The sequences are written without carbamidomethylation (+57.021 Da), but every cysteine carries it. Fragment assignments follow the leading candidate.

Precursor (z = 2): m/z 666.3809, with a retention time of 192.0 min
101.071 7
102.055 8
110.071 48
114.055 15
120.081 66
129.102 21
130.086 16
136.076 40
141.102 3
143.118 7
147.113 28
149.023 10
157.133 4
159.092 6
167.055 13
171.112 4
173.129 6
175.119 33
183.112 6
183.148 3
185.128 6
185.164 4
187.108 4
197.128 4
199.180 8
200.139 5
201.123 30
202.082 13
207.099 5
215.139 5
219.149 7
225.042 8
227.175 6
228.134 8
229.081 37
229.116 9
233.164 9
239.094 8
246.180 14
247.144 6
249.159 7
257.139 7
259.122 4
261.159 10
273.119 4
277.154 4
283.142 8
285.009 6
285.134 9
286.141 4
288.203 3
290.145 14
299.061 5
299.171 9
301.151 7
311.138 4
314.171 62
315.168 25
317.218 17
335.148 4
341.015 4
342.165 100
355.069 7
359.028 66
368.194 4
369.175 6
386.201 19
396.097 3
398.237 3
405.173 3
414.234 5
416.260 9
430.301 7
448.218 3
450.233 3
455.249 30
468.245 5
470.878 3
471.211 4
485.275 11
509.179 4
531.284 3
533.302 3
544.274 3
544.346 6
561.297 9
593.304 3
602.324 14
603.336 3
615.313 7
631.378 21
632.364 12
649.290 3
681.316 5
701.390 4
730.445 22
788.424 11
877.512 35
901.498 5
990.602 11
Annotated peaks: 147.113 y1, 246.180 y2, 317.218 y3, 430.301 y4, 544.346 y5, 631.378 y6, 730.445 y7, 877.512 y8, 990.602 y9, 114.055 b1, 229.081 b2, 342.165 b3, 455.249 b4, 602.324 b5, 701.390 b6, 788.424 b7, 129.102 y1-H2O, 130.086 y1-NH3, 314.171 a3, 143.118 int AV-CO, 157.133 int LA-CO, 171.112 int AV, 185.128 int LA, 187.108 int VS, 199.180 int IL-CO, 200.139 int NL-CO, 201.123 int DI-CO, 202.082 int SN, 219.149 int FV-CO, 227.175 int IL, 228.134 int NL, 229.116 int DI, 233.164 int LF-CO, 247.144 int FV, 261.159 int LF, 283.142 int VSN-H2O, 299.171 int NLA, 301.151 int VSN, 315.168 int SNL, 386.201 int SNLA, 398.237 int NLAV, 414.234 int VSNL, 448.218 int FVSN, 120.081 immonium F
Rank 1: (ac)-ADILFVSNLAVK, probability 99%
Modified residues: acetylation on the N-terminus
Chemical formula: C62H102N14O18
Monoisotopic mass: 1330.7497 Da
Precursor mass error: -1.8 ppm
Backbone bonds with an ion: 11 of 11
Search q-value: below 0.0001
Precursor neutral mass: 1330.747 Da
Order not fixed by the main ion series: none

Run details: Organism of origin: Schistosoma mansoni. Conditions of this sample: material: male head; time: adult, 45 days after mouse infection; sex: male. Proteolysis was carried out with trypsin.